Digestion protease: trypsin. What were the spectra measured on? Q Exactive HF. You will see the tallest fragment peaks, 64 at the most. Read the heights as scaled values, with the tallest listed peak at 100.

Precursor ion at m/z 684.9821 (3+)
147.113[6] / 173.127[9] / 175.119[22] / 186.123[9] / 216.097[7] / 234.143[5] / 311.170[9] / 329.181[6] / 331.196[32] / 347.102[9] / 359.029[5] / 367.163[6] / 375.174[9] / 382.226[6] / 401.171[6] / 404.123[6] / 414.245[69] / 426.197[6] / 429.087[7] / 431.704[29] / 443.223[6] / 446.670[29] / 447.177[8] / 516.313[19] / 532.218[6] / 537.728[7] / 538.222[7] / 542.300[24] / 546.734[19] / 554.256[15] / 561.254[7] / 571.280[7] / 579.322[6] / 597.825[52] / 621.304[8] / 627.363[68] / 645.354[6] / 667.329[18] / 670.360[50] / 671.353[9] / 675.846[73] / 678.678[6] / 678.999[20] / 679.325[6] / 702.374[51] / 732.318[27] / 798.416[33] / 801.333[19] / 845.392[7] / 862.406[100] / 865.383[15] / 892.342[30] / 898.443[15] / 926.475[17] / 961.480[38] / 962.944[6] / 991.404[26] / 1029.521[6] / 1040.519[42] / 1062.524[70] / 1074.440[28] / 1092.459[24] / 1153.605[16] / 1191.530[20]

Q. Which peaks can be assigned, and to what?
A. 147.113 is y(1), 234.143 is y(2), 331.196 is y(3), 516.313 is y(5), 645.354 is y(6), 702.374 is y(7), 862.406 is y(8), 431.704 is y(8)++, 961.480 is y(9), 1062.524 is y(10), 561.254 is b(5), 732.318 is b(7), 892.342 is b(8), 446.670 is b(8)++, 991.404 is b(9), 1092.459 is b(10), 546.734 is b(10)++, 1191.530 is b(11), 845.392 is y(8)-NH3, 1074.440 is b(10)-H2O, 537.728 is b(10)-H2O++, 538.222 is b(10)-NH3++, 186.123 is int. GK, 347.102 is int. C[+57.0215]GE, 404.123 is int. C[+57.0215]GEG

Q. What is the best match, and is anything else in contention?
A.
1. KTDSEGNC[+57.0215]VTVC[+57.0215]GEGKPSK - confident

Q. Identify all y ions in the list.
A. y1, y2, y3, y5, y6, y7, y8, y9 and y10.